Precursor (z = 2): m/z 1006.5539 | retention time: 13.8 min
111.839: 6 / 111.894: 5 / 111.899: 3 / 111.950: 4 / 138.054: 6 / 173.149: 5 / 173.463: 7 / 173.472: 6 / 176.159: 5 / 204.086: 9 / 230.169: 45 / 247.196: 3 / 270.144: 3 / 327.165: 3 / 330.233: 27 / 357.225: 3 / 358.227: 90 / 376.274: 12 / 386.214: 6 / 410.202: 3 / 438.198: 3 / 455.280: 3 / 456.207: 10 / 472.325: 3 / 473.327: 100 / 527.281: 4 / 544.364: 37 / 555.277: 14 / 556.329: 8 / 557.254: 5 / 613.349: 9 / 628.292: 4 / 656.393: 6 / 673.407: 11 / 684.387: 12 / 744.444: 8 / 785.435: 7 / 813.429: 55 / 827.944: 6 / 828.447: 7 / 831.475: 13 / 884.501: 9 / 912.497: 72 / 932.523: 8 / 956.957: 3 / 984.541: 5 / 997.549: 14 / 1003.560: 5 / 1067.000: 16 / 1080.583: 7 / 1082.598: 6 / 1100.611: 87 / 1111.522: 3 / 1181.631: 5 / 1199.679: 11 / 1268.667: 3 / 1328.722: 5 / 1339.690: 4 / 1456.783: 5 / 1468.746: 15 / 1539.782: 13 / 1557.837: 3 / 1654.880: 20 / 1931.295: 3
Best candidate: [+229.1629]-QPTGAEVPATSAEAPK[+229.1629] (confidence 0.99)
Modifications: a TMT 6/10/11-plex tag on the N-terminus and a TMT 6/10/11-plex tag on K16; Formula: C82[13C]8H148N20[15N]2O29; Share of listed intensity explained: 87%; Bonds covered: 15 of 15; Source protein: Putative calcium ion binding protein (CTHT_0015240, G0S1Y0); Residues: 788-803; Organism: Chaetomium thermophilum; Measured neutral mass: 2011.093 Da; Order not shown by the fragments: none
Fragment assignments:
376.274	y1
473.327	y2
544.364	y3
673.407	y4
744.444	y5
831.475	y6
932.523	y7
1003.560	y8
1100.611	y9
1199.679	y10
1328.722	y11
1456.783	y13
1557.837	y14
1654.880	y15
827.944	y15^2+
358.227	b1
455.280	b2
556.329	b3
613.349	b4
684.387	b5
813.429	b6
912.497	b7
1080.583	b9
1181.631	b10
1268.667	b11
1339.690	b12
1468.746	b13
1539.782	b14
1082.598	y9-H2O
330.233	a1
656.393	a5
785.435	a6
884.501	a7
997.549	parent-H2O^2+
270.144	int. PAT
327.165	int. PTGA
456.207	int. PTGAE
555.277	int. PTGAEV
557.254	int. PATSAE
230.169	tag ion
828.447	y15^2+ M+1

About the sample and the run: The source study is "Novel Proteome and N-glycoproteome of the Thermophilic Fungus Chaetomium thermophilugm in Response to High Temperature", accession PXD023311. organism=Thermochaetoides thermophila. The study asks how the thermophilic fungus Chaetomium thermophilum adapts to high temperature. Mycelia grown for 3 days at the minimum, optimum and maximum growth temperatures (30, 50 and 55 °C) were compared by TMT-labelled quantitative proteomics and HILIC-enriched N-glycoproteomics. Digestion: trypsin. Fragmentation was carried out by HCD, with Q Exactive Plus as the instrument.